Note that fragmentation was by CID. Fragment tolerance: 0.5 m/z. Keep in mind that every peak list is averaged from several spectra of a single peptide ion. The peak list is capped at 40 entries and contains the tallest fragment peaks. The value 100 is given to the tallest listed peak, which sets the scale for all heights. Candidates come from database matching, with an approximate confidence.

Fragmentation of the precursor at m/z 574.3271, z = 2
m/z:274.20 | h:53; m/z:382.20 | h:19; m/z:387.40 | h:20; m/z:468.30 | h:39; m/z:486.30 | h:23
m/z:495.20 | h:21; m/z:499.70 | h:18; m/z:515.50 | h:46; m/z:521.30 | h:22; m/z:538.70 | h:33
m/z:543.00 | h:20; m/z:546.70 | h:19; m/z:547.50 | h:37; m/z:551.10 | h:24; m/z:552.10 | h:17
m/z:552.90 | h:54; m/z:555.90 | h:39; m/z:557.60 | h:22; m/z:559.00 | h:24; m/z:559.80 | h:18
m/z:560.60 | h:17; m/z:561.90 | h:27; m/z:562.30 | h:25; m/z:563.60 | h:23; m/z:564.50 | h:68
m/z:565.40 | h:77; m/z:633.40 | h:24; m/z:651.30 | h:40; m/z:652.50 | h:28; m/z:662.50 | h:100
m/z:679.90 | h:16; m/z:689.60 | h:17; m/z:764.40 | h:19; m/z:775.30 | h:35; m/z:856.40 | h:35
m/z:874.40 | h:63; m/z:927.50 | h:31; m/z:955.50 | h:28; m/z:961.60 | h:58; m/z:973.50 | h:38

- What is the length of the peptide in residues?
  The peptide is 10 residues long.

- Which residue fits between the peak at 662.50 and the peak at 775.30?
  A gap of 112.80 fits leucine or isoleucine (L/I), residue mass 113.08.

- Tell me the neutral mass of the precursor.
  1146.640 Da = 2 × (m/z − 1.00728).

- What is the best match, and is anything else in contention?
  SVDALFQLVR
Confidence: 99%

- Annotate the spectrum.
  y3	387.40
y4	515.50
y5	662.50
y6	775.30
y8	961.60
b5	486.30
b6	633.40
b8	874.40
b9	973.50
b5-H2O	468.30
b9-H2O	955.50
y2 or a3	274.20
p-H2O(2+)	565.40

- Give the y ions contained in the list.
  y3, y4, y5, y6 and y8.

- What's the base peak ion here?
  What appears at m/z 662.50 is y5, namely the last 5 residues (FQLVR), charge 1+.